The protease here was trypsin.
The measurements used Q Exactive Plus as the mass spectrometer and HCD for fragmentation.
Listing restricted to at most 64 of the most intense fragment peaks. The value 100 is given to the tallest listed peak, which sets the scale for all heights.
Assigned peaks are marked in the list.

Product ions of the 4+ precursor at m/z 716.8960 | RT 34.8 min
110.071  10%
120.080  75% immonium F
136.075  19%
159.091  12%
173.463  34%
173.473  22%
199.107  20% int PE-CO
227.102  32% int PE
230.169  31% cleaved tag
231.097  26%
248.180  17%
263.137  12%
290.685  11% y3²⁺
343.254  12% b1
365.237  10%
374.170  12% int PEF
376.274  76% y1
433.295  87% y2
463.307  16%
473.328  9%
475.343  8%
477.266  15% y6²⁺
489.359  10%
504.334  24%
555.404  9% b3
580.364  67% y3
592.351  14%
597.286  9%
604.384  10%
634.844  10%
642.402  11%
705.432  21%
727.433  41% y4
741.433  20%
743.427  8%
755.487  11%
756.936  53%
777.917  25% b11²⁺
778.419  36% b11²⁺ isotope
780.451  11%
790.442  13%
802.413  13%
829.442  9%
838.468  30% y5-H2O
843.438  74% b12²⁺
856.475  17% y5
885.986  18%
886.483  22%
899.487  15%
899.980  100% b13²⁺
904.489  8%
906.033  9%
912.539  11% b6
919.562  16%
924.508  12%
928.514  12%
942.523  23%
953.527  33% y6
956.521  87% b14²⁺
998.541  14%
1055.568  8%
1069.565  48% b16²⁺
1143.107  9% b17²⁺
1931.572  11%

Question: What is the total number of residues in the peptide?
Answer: 20 residues in total.

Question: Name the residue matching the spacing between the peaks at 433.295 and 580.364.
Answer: It works out to 147.069, which fits phenylalanine (F) (residue mass 147.068).

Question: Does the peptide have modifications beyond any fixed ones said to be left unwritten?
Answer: Yes; a TMT 6/10/11-plex tag on the N-terminus and a TMT 6/10/11-plex tag on K20.

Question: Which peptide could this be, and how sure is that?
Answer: [TMT6plex]-LLVQNDEEIRDMIIPEFFGK[TMT6plex], probability 99%

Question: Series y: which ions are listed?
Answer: y1, y2, y3, y4, y5 and y6.

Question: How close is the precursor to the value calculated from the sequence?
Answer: Using the theoretical m/z of 716.8963, one obtains an error of -0.4 ppm.

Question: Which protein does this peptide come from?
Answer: PUM-HD domain-containing protein (CTHT_0010150, G0S0I6, Chaetomium thermophilum), residues 205 to 224.